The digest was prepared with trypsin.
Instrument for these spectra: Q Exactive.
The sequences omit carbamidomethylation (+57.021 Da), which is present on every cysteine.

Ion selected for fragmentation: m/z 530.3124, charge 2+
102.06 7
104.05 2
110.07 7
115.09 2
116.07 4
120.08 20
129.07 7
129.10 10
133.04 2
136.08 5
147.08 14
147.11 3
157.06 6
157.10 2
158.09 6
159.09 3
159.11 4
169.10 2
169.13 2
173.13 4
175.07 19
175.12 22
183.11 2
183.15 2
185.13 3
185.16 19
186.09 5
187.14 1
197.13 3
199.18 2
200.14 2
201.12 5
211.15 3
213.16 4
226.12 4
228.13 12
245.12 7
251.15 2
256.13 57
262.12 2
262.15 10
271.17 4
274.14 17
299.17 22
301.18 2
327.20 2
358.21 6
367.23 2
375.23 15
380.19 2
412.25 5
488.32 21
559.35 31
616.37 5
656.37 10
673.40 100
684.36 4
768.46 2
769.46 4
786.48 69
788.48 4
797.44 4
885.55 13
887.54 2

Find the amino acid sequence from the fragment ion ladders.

Precursor (2+) at m/z 530.3124: neutral mass 1058.610 Da.

y ladder, read from the C-terminal end, beginning with water plus a proton (19.018):
y1 175.12: +156.10 = R
y2 262.15: +87.03 = S
y3 375.23: +113.08 = L/I
y4 488.32: +113.09 = L/I
y5 559.35: +71.03 = A
y6 673.40: +114.05 = N
y7 786.48: +113.08 = L/I
y8 885.55: +99.07 = V
End of the y ladder to MH+: 174.07 = perhaps S + S

b ladder (N-terminus first), start = proton (1.007):
b2 175.07: +174.06 = perhaps S + S
b3 274.14: +99.07 = V

These steps get as far as (174.06 Da)VLNALLSR, leaving the gaps open. Each L may be isoleucine.

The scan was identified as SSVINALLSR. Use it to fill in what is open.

174.06 = SS (calculated 174.064)
Peptide mass: 1058.608 Da (calculated).

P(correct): 99%
Peaks accounted for:
m/z 147.08: a2
m/z 157.06: b2-H2O
m/z 158.09: y1-NH3
m/z 173.13: int(LS-CO)
m/z 175.07: b2
m/z 175.12: y1
m/z 183.11: int(LS-H2O)
m/z 185.13: int(AL)
m/z 185.16: int(VI-CO)
m/z 186.09: int(NA)
m/z 200.14: int(IN-CO)
m/z 201.12: int(LS)
m/z 213.16: int(VI)
m/z 228.13: int(IN)
m/z 245.12: y2-NH3
m/z 256.13: b3-H2O
m/z 262.15: y2
m/z 271.17: y5-H2O^2
m/z 274.14: b3
m/z 299.17: int(INA)
m/z 327.20: int(VIN)
m/z 358.21: y3-NH3
m/z 375.23: y3
m/z 412.25: int(INAL)
m/z 488.32: y4
m/z 559.35: y5
m/z 656.37: y6-NH3
m/z 673.40: y6
m/z 769.46: y7-NH3
m/z 786.48: y7
m/z 885.55: y8